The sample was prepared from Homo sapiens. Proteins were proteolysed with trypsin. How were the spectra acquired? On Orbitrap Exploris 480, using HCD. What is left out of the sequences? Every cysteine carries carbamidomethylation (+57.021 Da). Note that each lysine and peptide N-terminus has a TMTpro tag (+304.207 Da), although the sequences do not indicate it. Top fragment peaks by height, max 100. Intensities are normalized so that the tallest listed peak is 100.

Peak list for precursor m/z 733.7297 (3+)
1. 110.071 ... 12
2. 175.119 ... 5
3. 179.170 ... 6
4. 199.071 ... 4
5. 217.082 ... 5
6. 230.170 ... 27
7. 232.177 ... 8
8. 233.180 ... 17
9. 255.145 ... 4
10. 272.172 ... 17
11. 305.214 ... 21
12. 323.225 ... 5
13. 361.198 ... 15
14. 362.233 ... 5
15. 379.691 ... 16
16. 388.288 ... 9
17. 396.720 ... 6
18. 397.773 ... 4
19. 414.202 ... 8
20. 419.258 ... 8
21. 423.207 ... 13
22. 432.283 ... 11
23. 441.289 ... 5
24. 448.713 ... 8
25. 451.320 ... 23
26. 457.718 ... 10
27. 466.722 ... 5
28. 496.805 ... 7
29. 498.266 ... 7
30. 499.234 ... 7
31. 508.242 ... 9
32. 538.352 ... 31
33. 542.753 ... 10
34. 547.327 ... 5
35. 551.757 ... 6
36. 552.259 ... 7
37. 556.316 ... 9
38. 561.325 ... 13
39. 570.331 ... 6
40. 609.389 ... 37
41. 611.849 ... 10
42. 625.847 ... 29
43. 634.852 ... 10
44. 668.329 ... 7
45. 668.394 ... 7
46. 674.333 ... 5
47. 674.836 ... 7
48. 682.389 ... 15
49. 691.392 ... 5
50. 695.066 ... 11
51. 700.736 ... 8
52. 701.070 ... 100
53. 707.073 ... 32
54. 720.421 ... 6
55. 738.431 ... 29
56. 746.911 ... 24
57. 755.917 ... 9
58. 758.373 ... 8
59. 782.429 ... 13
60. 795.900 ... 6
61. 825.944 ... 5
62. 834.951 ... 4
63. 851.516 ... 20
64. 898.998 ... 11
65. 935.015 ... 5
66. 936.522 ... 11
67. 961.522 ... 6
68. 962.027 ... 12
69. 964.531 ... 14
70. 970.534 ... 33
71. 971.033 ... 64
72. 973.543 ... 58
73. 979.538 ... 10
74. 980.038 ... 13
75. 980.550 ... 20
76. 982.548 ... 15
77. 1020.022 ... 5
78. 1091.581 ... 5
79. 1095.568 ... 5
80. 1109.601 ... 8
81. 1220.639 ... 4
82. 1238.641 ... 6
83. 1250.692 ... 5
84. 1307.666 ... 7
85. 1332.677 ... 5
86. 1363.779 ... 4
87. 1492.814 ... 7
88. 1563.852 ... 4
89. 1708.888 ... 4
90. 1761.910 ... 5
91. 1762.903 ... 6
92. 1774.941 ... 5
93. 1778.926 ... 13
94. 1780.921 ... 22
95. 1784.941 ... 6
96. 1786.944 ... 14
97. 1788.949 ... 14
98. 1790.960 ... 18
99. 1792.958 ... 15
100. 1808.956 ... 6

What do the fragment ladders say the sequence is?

In neutral form, the 3+ precursor at m/z 733.7297 has a mass of 2198.167 Da.

y series, C-terminal end first, starting from the mass of water plus a proton (19.018):
y1 451.320: +432.302 = K(+304.21)
y2 538.352: +87.032 = S
y3 609.389: +71.037 = A
y4 738.431: +129.042 = E
y5 851.516: +113.085 = L/I
y6 980.550: +129.034 = E
y7 1109.601: +129.051 = E
y8 1238.641: +129.040 = E
Delta mass, final y ion to intact peptide (MH+): 960.53 = an unassigned stretch

Reading, N- to C-terminus: {960.53}EEELEASK (unresolved stretches are given as masses). Leu and Ile weigh the same, so both are written L.

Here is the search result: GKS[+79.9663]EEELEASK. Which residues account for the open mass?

960.53: [+304.2071]-GK[+304.2071]S[+79.9663], 960.529 by calculation
The peptide's calculated mass is 2198.165 Da.

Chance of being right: 99%
Peaks accounted for: 305.21 is cleaved tag; 362.23 is b1; 397.77 is b2++; 432.28 is b3-H3PO4++; 451.32 is y1; 496.81 is b4-H3PO4++; 538.35 is y2; 561.33 is b5-H3PO4++; 609.39 is y3; 625.85 is b6-H3PO4++; 674.84 is b6++; 682.39 is b7-H3PO4++; 701.07 is p-H3PO4+++; 720.42 is y4-H2O; 738.43 is y4; 746.91 is b8-H3PO4++; 782.43 is b9-H3PO4++; 795.90 is b8++; 825.94 is b10-H3PO4++; 851.52 is y5; 980.55 is y6; 1091.58 is y7-H2O; 1109.60 is y7; 1220.64 is y8-H2O; 1238.64 is y8; 1250.69 is b6-H3PO4; 1307.67 is y9-H3PO4; 1363.78 is b7-H3PO4; 1492.81 is b8-H3PO4; 1563.85 is b9-H3PO4